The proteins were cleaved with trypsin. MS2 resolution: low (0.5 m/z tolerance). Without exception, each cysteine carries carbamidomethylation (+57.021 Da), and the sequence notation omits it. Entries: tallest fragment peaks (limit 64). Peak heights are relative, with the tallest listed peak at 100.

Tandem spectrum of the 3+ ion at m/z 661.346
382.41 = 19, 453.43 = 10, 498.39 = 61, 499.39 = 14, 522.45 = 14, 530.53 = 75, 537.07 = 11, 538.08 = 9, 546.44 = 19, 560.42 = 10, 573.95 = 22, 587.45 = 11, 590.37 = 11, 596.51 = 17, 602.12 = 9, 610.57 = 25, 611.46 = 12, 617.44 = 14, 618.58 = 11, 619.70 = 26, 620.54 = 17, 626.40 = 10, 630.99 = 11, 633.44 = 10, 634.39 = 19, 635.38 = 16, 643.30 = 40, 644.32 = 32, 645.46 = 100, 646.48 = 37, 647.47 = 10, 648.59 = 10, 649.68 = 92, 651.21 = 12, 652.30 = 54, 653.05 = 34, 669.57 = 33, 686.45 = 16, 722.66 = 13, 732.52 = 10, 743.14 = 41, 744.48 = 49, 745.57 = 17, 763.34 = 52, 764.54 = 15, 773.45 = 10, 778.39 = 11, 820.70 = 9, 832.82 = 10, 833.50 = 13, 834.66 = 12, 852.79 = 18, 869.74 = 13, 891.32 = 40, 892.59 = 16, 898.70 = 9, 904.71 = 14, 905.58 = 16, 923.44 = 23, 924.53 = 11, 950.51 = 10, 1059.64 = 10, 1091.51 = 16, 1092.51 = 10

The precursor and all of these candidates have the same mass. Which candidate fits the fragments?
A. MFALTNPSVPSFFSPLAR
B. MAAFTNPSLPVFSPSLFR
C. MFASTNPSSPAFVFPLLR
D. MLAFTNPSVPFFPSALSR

C: MFASTNPSSPAFVFPLLR. The b and y ion matches total 4 for A, 3 for B, 15 for C and 5 for D.

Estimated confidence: high, 99%
Peak labels: 498.39 = y4, 645.46 = y5 +F, 744.48 = y6 +V, 1059.64 = y9 +PAF, 530.53 = y9++, 573.95 = y10++ +S, 617.44 = y11++ +S, 773.45 = y14++ +TNP, 852.79 = y16++ +AS, 652.30 = b6, 923.44 = b9 +PSS, 1091.51 = b11 +PA, 546.44 = b11++, 669.57 = b13++ +FV, 743.14 = b14++ +F, 904.71 = b17++ +PLL, 499.39 = y4 isotope, 646.48 = y5 isotope, 745.57 = y6 isotope, 924.53 = b9 isotope, 1092.51 = b11 isotope